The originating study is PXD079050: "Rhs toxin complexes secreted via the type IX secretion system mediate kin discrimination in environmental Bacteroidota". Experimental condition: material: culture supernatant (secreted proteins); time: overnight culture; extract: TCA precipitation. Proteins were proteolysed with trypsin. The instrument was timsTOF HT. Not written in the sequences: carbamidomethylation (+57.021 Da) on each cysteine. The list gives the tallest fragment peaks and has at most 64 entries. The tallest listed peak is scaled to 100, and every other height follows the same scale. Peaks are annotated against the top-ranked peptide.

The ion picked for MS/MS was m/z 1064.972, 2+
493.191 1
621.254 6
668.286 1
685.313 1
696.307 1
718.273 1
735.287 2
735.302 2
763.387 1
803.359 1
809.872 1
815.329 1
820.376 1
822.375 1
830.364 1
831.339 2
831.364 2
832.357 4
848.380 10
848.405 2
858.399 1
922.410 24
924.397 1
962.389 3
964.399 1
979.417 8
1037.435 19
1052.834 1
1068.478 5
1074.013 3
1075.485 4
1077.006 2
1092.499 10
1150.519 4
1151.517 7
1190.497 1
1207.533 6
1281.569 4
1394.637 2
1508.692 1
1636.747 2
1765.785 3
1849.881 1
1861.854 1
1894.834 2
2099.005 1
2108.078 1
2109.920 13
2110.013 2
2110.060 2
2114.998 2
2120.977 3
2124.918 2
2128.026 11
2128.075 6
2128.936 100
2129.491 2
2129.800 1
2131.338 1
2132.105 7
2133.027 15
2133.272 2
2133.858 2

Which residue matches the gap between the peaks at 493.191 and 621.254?
The residue matching the gap of 128.063 is glutamine (Q), residue mass 128.059.

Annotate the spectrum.
696.31	y5
922.41	y7 +PE
1037.44	y8 +D
1150.52	y9 +I
1281.57	y10 +M
1394.64	y11 +L
1508.69	y12 +N
1636.75	y13 +Q
1765.79	y14 +E
1894.83	y15 +E
493.19	b4
621.25	b5 +Q
735.30	b6 +N
848.38	b7 +L
979.42	b8 +M
1092.50	b9 +I
1207.53	b10 +D
809.87	y13-H2O++
718.27	b6-NH3
830.36	b7-H2O
831.36	b7-NH3
962.39	b8-NH3
1075.49	b9-NH3
1190.50	b10-NH3
2128.94	parent

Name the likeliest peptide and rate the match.
YAEEQNLMIDPECDFVR
Confidence in the match: 0.99

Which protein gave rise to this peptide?
N-acetyltransferase (D1631_12490, A0A3M7TGI0), residues 63 to 79.

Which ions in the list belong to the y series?
y5, y7, y8, y9, y10, y11, y12, y13, y14 and y15.

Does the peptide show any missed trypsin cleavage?
It has none.